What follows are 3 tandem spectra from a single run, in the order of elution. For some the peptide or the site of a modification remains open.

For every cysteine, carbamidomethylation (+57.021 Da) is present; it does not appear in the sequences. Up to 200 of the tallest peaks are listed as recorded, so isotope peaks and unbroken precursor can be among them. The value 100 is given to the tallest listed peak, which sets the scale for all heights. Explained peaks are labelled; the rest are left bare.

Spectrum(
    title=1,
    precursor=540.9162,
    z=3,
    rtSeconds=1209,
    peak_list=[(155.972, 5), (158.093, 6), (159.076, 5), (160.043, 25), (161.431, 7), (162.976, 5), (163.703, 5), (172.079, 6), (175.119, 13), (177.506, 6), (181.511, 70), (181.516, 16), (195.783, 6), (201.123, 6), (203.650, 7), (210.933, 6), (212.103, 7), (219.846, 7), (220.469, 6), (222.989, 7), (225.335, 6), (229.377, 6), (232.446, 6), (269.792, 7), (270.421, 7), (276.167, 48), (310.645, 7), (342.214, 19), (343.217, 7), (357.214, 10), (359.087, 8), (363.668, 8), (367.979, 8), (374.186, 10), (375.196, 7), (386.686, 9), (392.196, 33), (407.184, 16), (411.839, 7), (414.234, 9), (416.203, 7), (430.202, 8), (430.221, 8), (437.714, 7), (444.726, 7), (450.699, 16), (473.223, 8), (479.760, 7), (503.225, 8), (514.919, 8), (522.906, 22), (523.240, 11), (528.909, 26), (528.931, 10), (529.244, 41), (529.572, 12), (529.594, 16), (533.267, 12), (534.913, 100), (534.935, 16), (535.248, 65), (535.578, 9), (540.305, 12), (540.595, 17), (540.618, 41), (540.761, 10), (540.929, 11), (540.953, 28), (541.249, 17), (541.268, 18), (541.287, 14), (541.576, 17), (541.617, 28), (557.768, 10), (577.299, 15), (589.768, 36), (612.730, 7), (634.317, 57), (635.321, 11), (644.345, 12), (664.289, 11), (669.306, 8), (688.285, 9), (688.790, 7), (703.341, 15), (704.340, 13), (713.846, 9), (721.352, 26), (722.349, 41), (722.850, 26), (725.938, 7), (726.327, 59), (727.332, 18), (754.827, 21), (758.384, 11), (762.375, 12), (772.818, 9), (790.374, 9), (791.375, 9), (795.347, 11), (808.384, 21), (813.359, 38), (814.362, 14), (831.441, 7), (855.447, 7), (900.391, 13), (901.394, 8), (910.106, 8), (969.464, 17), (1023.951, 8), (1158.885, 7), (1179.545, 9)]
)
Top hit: unassigned

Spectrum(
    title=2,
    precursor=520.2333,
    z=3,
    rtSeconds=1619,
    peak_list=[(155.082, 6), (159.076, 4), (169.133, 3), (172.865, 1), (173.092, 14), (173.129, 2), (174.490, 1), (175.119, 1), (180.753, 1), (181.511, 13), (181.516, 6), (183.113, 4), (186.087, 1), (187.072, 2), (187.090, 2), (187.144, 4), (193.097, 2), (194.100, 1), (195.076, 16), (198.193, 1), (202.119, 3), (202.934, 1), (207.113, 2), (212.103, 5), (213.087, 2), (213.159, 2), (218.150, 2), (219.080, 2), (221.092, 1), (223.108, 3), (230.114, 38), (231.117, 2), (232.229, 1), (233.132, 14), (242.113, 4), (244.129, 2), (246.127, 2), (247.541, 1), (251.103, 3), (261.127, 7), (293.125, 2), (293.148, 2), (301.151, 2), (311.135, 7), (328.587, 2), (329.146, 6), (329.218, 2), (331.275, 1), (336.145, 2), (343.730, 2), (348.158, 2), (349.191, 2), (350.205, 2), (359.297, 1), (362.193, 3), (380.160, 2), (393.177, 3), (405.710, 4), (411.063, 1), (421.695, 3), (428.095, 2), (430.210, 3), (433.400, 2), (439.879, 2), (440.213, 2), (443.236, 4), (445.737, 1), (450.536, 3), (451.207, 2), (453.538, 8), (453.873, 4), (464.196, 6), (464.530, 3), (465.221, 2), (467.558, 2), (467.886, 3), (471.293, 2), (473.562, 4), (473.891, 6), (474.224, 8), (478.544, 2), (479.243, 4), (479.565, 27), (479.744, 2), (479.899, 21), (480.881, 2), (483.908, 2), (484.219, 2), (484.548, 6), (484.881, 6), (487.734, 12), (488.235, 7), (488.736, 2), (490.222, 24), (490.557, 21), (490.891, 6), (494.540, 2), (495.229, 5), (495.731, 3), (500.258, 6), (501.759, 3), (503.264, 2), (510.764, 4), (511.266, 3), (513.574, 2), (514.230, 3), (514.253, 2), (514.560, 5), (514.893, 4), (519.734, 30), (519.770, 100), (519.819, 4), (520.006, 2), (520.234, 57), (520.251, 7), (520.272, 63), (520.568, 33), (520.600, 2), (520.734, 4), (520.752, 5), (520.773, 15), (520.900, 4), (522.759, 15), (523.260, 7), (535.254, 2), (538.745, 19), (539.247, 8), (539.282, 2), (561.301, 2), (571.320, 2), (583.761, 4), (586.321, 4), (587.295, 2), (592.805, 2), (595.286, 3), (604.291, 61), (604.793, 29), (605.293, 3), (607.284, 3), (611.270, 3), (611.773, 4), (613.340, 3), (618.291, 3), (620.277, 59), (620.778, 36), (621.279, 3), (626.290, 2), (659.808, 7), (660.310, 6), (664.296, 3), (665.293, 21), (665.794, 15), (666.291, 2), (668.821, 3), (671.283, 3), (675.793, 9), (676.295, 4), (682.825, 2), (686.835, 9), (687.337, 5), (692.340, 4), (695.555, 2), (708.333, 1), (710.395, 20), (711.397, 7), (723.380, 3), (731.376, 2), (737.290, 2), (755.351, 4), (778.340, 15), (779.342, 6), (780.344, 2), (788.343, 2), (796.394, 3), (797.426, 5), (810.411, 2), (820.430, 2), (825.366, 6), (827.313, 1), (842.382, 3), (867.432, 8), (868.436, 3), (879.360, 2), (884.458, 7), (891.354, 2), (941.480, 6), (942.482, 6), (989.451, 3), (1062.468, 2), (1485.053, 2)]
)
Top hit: not identified

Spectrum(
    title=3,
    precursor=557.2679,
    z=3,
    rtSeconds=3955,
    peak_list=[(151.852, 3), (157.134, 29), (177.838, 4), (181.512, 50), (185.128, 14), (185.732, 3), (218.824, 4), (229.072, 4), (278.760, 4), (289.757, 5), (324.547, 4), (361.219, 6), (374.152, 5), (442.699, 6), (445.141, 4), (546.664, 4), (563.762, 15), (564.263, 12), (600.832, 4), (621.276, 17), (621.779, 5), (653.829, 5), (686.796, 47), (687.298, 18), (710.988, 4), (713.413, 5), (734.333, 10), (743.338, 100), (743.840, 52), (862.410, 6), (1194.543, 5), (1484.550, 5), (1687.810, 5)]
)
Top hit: unknown

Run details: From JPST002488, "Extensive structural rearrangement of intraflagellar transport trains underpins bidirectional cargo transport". Source organism: Chlamydomonas reinhardtii. Deciliated cilia cross-linked in situ with 1 mM DSSO, acetone precipitated, reduced, alkylated, digested with trypsin/LysC, C18 desalted, fractionated by Superdex 30 size exclusion chromatography; Orbitrap Eclipse LC-MS with FAIMS at several compensation voltages. Experimental condition: strain: CC-4422 (dhc1b-3, mt+); genotype: dhc1b-3 temperature-sensitive dynein-2 heavy chain mutant; material: cilia; treatment: 34 °C for 10 hours, in situ DSSO cross-linking; medium: Tris-acetate-phosphate (TAP); extract: DSSO cross-linked peptides, size exclusion chromatography fraction; fraction: SEC B12. The digesting enzyme was trypsin. Data were collected on Orbitrap Eclipse.